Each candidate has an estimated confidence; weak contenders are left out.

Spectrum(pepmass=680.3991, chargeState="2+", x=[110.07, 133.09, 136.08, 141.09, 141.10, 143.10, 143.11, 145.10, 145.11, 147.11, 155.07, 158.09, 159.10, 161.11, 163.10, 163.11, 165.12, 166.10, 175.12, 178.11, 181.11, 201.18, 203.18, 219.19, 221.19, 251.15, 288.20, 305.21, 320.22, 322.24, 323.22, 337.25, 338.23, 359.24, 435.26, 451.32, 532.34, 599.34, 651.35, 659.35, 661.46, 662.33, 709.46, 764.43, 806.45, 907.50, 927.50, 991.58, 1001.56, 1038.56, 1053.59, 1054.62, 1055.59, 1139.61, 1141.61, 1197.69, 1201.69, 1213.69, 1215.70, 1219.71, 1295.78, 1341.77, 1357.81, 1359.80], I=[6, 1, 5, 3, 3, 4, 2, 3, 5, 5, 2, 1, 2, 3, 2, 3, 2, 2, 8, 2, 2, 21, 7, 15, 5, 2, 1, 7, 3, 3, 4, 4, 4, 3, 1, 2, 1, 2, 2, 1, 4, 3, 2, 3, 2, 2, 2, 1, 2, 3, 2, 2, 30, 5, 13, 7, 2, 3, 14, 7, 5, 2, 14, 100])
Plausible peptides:
1. K(+304.21)YLYEIAR, probability 0.70
2. (+304.21)-KYLYEIAR, probability 0.10
Precursor neutral mass: 1358.784 Da
Ion assignments for the leading candidate:
imm Y: 136.08
y1-NH3: 158.09
y1: 175.12
whole tag: 305.21
y3: 359.24
y5: 651.35
b3: 709.46
y6: 764.43
y7: 927.50
b5: 1001.56
parent: 1359.80

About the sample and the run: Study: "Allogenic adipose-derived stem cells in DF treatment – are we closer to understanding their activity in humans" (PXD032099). The material is from Homo sapiens. Recorded for this sample: material: wound scraping; clinical group: neuropathic diabetic foot ulcer. Digestion protease: trypsin. Acquisition instrument: Q Exactive. Fragments with a clear isotope pattern were recalculated as singly charged ions.